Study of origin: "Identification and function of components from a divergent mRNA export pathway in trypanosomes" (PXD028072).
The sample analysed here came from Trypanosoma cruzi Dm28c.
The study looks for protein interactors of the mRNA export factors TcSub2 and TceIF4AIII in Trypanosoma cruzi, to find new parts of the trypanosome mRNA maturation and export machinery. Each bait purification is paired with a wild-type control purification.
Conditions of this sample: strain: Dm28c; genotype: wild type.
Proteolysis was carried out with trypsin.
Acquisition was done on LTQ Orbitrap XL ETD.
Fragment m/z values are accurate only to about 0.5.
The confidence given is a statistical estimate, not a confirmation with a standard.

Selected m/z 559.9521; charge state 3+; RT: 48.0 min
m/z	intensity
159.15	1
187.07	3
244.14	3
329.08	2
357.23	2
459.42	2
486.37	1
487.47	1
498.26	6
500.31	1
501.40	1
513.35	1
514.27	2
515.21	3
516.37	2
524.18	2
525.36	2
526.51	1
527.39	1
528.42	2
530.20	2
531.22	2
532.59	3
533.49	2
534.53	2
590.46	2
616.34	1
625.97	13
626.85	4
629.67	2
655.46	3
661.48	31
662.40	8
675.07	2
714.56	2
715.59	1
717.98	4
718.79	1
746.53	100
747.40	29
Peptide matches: {"SVGLAAM[Oxidation]DMVNEIRR": "90%", "SVGLAAMDM[Oxidation]VNEIRR": "10%"}
Same sequence; the site is what is uncertain.
PTMs: oxidation on M7; Elemental formula: C68H120N22O23S2; Precursor error: +0.4 ppm; Intensity explained: 64%; Bond coverage: 5 of 14; From protein: H(+)-exporting diphosphatase (TCDM_04844, V5BFF6); Location: 645-659; Species: Trypanosoma cruzi; Precursor neutral mass: 1676.834 Da; Residues the ladder does not order: S1-V2, M7-R15
Peak annotations for the leading candidate: 590.46 y9^2, 625.97 y10^2, 661.48 y11^2, 717.98 y12^2, 746.53 y13^2, 498.26 y13^3, 187.07 b2, 244.14 b3